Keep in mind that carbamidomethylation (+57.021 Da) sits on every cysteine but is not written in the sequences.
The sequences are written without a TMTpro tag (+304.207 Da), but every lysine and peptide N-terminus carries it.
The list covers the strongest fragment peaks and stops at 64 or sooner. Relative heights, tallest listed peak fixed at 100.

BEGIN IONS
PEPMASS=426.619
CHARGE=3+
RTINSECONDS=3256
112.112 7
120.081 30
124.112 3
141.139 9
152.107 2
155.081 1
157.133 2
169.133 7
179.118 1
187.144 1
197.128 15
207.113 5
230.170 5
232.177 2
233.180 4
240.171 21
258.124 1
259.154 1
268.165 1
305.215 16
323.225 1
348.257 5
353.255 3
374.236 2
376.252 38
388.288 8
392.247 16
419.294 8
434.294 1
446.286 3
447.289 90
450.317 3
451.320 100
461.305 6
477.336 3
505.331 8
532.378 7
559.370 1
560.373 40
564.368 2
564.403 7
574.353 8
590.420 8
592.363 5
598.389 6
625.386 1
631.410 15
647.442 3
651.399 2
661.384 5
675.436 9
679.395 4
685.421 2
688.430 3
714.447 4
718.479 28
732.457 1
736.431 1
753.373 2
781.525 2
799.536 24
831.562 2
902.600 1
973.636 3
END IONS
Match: AALVAPK - possible; else AALAVPK - unlikely
Two adjacent residues could be the other way round.
Measured neutral mass: 1276.835 Da
Ion assignments for the leading candidate: 268.165 = internal VAP, 305.215 = cleaved tag, 348.257 = a1, 376.252 = b1, 419.294 = a2, 434.294 = y1-NH3, 447.289 = b2, 451.320 = y1, 532.378 = a3, 560.373 = b3, 718.479 = y4, 831.562 = y5, 902.600 = y6

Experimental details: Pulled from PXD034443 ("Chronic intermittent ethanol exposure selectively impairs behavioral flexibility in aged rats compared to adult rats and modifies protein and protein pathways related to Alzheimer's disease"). The sample was sourced from Rattus norvegicus. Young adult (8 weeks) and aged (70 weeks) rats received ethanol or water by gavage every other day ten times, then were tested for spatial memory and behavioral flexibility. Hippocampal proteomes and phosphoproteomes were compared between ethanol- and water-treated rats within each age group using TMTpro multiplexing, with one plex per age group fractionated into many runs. Conditions of this sample: material: hippocampus; time: aged (70 weeks old at start); tmt mix: ethanol gavage and water gavage rats; fraction: 15. Proteolysis was carried out with trypsin. The spectra were recorded on Q Exactive HF.